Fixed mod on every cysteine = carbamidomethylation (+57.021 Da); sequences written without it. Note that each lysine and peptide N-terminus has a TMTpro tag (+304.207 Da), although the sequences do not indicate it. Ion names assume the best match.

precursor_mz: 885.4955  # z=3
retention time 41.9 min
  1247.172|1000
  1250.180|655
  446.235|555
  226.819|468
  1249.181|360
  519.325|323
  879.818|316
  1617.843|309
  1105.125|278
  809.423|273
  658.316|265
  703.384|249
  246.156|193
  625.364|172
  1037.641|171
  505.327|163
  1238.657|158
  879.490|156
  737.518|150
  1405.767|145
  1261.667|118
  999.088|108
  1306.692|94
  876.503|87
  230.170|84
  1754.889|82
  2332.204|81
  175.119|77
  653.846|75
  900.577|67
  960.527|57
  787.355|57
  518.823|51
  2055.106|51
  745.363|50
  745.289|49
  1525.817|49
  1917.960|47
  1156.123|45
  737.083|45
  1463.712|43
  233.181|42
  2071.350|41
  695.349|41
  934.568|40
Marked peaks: 175.12 y(1) +R; 246.16 y(2) +A; 446.24 y(4) +AE; 658.32 y(6) +PD; 787.36 y(7) +E; 1306.69 y(9) +SK; 653.85 y(9)++; 1405.77 y(10) +V; 703.38 y(10)++; 1617.84 y(12) +PD; 809.42 y(12)++; 1754.89 y(13) +H; 1917.96 y(14) +Y; 737.52 b(1) +K; 900.58 b(2) +Y; 1037.64 b(3) +H; 519.33 b(3)++; 625.36 b(5)++ +PD; 934.57 b(8)++ +VSK; 999.09 b(9)++ +E; 1105.13 b(11)++ +PD; 879.49 parent-H2O+++; 879.82 parent-NH3+++; 960.53 int PDVSKE
Proposed peptide: KYHPDVSKEPDAEAR (0.99)
Modified residues: only the fixed ones; Formula: C99[13C]21H191N25[15N]6O35; Precursor error: +0.0 ppm; Matched intensity: 54%; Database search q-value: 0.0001; Precursor neutral mass: 2653.465 Da

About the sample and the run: Proteins were digested with trypsin. The mass spectrometer was Orbitrap Fusion Lumos.